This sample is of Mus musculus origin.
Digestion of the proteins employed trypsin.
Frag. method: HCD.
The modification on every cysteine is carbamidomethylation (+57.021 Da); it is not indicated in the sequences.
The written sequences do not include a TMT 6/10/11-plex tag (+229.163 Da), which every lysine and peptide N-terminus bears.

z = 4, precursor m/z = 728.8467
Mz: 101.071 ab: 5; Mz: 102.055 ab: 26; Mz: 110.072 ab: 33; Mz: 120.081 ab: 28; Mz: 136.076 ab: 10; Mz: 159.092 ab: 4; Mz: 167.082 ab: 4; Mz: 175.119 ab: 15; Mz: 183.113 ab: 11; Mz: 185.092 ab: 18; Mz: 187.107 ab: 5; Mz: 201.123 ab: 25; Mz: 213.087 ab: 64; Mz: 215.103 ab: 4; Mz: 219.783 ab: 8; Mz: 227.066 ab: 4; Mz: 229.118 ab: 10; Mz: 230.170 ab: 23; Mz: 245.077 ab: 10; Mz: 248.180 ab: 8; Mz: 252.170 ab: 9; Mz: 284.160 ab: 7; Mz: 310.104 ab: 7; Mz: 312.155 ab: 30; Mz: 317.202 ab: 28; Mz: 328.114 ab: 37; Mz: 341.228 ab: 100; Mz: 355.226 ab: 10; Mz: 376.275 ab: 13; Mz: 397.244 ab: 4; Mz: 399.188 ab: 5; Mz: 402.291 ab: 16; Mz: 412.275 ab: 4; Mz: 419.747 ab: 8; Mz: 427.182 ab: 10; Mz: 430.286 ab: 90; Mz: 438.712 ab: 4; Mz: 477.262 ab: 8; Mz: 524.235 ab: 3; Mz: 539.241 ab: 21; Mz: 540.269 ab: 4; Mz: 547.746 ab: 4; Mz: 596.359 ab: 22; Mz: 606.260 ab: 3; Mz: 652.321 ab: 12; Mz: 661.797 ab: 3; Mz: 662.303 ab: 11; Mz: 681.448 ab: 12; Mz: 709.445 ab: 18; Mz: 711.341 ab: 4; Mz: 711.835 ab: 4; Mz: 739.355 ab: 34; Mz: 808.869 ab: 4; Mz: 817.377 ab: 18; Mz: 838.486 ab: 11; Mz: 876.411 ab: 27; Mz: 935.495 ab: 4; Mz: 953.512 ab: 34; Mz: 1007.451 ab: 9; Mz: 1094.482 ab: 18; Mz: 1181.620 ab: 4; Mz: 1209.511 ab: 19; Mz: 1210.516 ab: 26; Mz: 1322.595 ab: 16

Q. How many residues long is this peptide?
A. A total of 23 residues.

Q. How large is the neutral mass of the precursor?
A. (m/z − 1.00728) × 4 = 2911.358 Da.

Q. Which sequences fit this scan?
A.
1. SLPS[Phospho]LEDIDPDVLDSMHSLGCFR (secure, 99%)

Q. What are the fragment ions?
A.
- 102.055: Imm-E
- 110.072: Imm-H
- 120.081: Imm-F
- 175.119: y1
- 183.113: SL-H2O internal
- 185.092: DP-CO internal
- 187.107: DV-CO internal
- 201.123: SL internal
- 213.087: DP internal
- 215.103: DV internal
- 227.066: ED-H2O internal
- 229.118: DI internal
- 230.170: tag ion
- 245.077: ED internal
- 312.155: PDV internal
- 317.202: b1
- 328.114: DPD internal
- 402.291: a2
- 412.275: b2-H2O
- 427.182: DPDV internal
- 430.286: b2
- 438.712: y7^2+
- 539.241: y4
- 540.269: PDVLD internal
- 547.746: y9^2+
- 596.359: b4-H3PO4
- 652.321: y5
- 661.797: y11^2+
- 709.445: b5-H3PO4
- 711.341: y12^2+
- 739.355: y6
- 808.869: y14-NH3^2+
- 817.377: y14^2+
- 838.486: b6-H3PO4
- 876.411: y7
- 953.512: b7-H3PO4
- 1007.451: y8
- 1094.482: y9
- 1181.620: b9-H3PO4
- 1209.511: y10
- 1210.516: y10 13C
- 1322.595: y11

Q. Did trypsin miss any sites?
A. Zero.

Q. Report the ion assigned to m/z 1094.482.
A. mz=1094.482; ion=y9; description=the last 9 residues (SMHSLGCFR), charge 1+

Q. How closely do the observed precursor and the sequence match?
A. +8.3 ppm, based on a calculated m/z of 728.8407.